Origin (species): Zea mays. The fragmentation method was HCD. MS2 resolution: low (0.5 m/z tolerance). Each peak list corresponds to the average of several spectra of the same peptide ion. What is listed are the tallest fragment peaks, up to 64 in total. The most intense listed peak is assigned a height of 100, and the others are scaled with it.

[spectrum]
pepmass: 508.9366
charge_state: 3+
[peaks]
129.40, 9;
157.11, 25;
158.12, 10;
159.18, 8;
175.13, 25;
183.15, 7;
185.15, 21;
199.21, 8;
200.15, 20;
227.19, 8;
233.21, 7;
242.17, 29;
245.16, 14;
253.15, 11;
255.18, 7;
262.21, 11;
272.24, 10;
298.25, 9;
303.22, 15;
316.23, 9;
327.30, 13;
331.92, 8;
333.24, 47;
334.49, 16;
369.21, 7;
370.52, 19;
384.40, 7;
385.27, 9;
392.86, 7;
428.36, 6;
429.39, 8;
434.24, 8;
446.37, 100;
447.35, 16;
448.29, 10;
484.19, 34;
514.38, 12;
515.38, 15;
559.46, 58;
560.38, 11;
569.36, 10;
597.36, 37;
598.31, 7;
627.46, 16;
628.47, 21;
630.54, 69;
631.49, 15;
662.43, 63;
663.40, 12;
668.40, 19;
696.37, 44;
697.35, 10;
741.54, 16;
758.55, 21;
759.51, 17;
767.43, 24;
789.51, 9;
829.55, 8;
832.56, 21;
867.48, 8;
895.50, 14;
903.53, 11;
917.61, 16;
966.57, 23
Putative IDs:
- AC(cam)HDLVAQAILASR (prob. 99%)
Molecular formula: C64H109N21O20S; Monoisotopic mass: 1523.7878 Da; Matched intensity: 57%; Bonds covered: 10 of 13; Stretches of unproven order: A1-H3, D4-L5
Peak identities:
175.13 → y(1)
185.15 → b(3)++
262.21 → y(2)
316.23 → y(3)-NH3
333.24 → y(3)
369.21 → b(3)
384.40 → b(7)++
428.36 → y(4)-H2O
429.39 → y(4)-NH3
446.37 → y(4)
447.35 → y(4) isotope
484.19 → b(4) or b(9)++
559.46 → y(5)
560.38 → y(5) isotope
569.36 → a(5)
597.36 → b(5)
598.31 → b(5) isotope
630.54 → y(6)
631.49 → y(6) isotope
668.40 → a(6)
696.37 → b(6)
697.35 → b(6) isotope
741.54 → y(7)-NH3
758.55 → y(7)
767.43 → b(7)
829.55 → y(8)
895.50 → b(8)
966.57 → b(9)